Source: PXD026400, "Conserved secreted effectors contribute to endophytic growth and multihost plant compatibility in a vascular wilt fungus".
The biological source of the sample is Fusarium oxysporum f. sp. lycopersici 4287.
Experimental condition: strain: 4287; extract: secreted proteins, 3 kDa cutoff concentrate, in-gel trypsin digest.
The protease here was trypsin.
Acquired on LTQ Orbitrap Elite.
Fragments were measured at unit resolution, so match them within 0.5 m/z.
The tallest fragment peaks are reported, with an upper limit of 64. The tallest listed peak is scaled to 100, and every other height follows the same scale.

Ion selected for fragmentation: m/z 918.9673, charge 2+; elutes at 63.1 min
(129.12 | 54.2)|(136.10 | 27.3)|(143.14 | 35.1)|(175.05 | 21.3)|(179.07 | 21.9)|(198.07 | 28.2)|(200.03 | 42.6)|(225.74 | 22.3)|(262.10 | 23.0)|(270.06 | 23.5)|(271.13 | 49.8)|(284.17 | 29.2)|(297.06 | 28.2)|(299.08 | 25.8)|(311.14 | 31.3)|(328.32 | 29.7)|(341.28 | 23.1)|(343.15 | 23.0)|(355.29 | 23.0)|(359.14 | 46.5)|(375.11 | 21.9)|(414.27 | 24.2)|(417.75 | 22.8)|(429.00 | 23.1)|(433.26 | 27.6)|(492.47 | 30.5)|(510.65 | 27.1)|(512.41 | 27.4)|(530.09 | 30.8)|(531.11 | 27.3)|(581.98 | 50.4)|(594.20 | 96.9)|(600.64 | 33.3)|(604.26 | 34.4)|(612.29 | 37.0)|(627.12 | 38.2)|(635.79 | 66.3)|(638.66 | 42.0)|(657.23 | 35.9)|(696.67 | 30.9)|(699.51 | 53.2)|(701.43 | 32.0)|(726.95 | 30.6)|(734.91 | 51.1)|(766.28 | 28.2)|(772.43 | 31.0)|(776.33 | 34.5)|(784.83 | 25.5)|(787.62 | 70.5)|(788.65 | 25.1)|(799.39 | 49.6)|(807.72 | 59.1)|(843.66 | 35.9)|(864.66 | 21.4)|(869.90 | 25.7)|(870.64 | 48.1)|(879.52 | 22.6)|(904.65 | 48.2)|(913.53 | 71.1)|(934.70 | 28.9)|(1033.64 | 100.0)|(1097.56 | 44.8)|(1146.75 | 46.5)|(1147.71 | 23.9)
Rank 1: AAGVSGALLYM[Oxidation]GNQEAIR
Estimated confidence: 90%
Modifications: oxidation on M11; Cleavages seen: 8 of 17; Taxon: Fusarium oxysporum; Measured neutral mass: 1835.920 Da; Residues the ladder does not order: S5-L8, Y10-M11, G12-E15, A16-I17
Annotation: imm Y = 136.10, b2 = 143.14, y1 = 175.05, b3 = 200.03, y2-18 = 270.06, b4 = 299.08, y3-18 = 341.28, y3 = 359.14, b8 = 627.12, y7 = 787.62, y7+i = 788.65, y9 = 1097.56